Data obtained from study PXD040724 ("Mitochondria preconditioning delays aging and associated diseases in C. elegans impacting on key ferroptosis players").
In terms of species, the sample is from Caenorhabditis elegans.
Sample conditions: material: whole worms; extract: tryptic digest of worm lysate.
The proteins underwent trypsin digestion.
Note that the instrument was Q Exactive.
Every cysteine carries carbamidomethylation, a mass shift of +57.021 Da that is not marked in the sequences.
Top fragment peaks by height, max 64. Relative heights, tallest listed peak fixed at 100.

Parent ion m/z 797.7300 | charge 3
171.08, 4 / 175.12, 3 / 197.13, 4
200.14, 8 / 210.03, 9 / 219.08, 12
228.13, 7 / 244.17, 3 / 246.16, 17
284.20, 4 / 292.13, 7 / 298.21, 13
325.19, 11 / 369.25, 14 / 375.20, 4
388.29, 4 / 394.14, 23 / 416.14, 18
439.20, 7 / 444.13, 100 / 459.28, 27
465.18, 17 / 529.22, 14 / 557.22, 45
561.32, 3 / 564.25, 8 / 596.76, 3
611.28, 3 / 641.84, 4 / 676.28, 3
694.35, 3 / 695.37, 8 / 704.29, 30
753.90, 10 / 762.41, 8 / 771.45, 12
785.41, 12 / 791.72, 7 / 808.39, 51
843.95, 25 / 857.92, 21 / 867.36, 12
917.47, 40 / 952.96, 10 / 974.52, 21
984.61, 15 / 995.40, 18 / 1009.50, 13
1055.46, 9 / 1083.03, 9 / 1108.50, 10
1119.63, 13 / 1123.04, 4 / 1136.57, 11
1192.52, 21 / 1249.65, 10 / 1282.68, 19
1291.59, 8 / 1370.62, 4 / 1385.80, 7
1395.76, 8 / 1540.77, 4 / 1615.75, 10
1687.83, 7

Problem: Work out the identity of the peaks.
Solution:
y1	175.12
y2	246.16
y5	611.28
y9	1055.46
y10	1192.52
y10++	596.76
y11	1291.59
y14	1615.75
y14++	808.39
y15++	857.92
b3	394.14
b4	465.18
b5	564.25
a2	219.08
precursor-H2O+++	791.72
internal-AVL	284.20
internal-PVQ	325.19

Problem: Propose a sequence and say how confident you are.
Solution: DMFAVLVPVQVHNAMQSYDAR
How sure: probable
Alternatives: none in contention

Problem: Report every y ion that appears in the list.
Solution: y1, y2, y5, y9, y10, y11, y14 and y15.

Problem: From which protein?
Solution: Apoptosis-linked gene 2-interacting protein X 1 (alx-1, P34552), residues 359 to 379.